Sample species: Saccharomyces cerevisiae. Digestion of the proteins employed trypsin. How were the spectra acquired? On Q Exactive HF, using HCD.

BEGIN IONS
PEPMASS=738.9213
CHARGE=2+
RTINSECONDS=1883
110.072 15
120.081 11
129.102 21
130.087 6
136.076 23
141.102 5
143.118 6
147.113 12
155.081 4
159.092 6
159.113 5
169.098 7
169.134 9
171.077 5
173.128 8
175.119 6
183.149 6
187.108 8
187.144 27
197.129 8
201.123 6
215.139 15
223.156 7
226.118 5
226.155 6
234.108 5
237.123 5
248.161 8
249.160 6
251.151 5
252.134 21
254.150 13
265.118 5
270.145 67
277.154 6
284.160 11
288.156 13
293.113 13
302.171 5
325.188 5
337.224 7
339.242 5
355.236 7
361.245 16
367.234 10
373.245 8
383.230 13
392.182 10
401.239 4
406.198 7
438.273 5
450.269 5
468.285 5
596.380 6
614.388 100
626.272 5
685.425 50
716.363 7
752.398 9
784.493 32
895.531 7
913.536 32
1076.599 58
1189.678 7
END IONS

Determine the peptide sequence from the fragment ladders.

The neutral mass is 1475.828 Da for the 2+ precursor at m/z 738.9213.

In the y series, reading runs from the C-terminus and begins at water plus a proton (19.018):
y1 147.113: +128.095 = K
y2 248.161: +101.048 = T
y3 361.245: +113.084 = L/I
y(n) 614.388: +253.143 = maybe P + R; order not shown
y(n) 685.425: +71.037 = A
y(n) 784.493: +99.068 = V
y(n) 913.536: +129.043 = E
y(n) 1076.599: +163.063 = Y
y(n) 1189.678: +113.079 = L/I
MH+ exceeds the last y ion by 287.16, corresponding to maybe M + R; order not shown

Take a proton (1.007) as the start and read the b series from the N-terminus:
b2 187.108: +186.101 = maybe S + V; order not shown
b3 288.156: +101.048 = T
b4 401.239: +113.083 = L/I

Together the steps give [186.101]TLYEVA[253.143]LTK, with each open stretch written as its mass. I and L are not distinguished.

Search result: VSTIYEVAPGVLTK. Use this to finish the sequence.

Gap 186.101 -> VS (186.100)
Gap 253.143 -> PGV (253.143)
Total: 1475.824 Da calculated, 1475.828 Da from the precursor.

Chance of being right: 99%
Ions assigned: 147.113 -> y1, 248.161 -> y2, 361.245 -> y3, 614.388 -> y6, 685.425 -> y7, 784.493 -> y8, 913.536 -> y9, 1076.599 -> y10, 1189.678 -> y11, 187.108 -> b2, 288.156 -> b3, 401.239 -> b4, 129.102 -> y1-18, 130.087 -> y1-17, 596.380 -> y6-18, 895.531 -> y9-18, 169.098 -> b2-18, 270.145 -> b3-18, 383.230 -> b4-18, 159.113 -> a2, 373.245 -> a4, 155.081 -> internal PG, 187.144 -> internal TI-28, 197.129 -> internal TI-18, 215.139 -> internal TI, 226.118 -> internal APG, 249.160 -> internal IY-28, 254.150 -> internal PGV, 265.118 -> internal YE-28, 277.154 -> internal IY, 284.160 -> internal STI-18, 293.113 -> internal YE, 302.171 -> internal STI, 325.188 -> internal VAPG, 367.234 -> internal PGVL, 392.182 -> internal YEV, 406.198 -> internal IYE, 468.285 -> internal PGVLT, 136.076 -> immonium Y